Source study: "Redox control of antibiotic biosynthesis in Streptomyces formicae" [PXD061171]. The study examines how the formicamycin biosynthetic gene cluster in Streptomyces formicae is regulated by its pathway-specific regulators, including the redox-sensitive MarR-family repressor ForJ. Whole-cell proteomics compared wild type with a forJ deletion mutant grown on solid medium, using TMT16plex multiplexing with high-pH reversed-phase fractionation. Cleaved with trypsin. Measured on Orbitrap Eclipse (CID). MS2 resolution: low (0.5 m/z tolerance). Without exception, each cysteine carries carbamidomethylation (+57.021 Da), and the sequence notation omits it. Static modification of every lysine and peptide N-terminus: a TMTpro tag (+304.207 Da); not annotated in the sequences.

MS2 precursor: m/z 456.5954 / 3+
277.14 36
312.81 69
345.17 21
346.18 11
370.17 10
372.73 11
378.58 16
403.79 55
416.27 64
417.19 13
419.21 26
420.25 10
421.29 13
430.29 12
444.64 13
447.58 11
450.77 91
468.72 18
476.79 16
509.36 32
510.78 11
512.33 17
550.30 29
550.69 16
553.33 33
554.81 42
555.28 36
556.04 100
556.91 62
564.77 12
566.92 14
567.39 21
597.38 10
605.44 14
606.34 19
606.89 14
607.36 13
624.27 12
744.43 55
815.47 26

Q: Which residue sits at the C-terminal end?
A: The residue is arginine (R).

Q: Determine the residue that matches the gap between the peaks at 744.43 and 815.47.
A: Peak-to-peak difference 71.04; matches alanine (A), residue mass 71.04.

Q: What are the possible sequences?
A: GGPLDAHAVAR
Probability: 99%

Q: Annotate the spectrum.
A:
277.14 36 y5^2
312.81 69 y6^2
345.17 21 y3
346.18 11 unknown
370.17 10 y7^2
372.73 11 b5^2
378.58 16 unknown
403.79 55 unknown
416.27 64 y4
417.19 13 y4 13C
419.21 26 b2
420.25 10 b2 13C
421.29 13 unknown
430.29 12 unknown
444.64 13 unknown
447.58 11 unknown
450.77 91 precursor-H2O^3
468.72 18 unknown
476.79 16 b7^2
509.36 32 unknown
510.78 11 unknown
512.33 17 b8^2
550.30 29 unknown
550.69 16 unknown
553.33 33 y5
554.81 42 unknown
555.28 36 unknown
556.04 100 unknown
556.91 62 unknown
564.77 12 unknown
566.92 14 unknown
567.39 21 unknown
597.38 10 b10^2
605.44 14 unknown
606.34 19 unknown
606.89 14 unknown
607.36 13 unknown
624.27 12 y6
744.43 55 b5
815.47 26 b6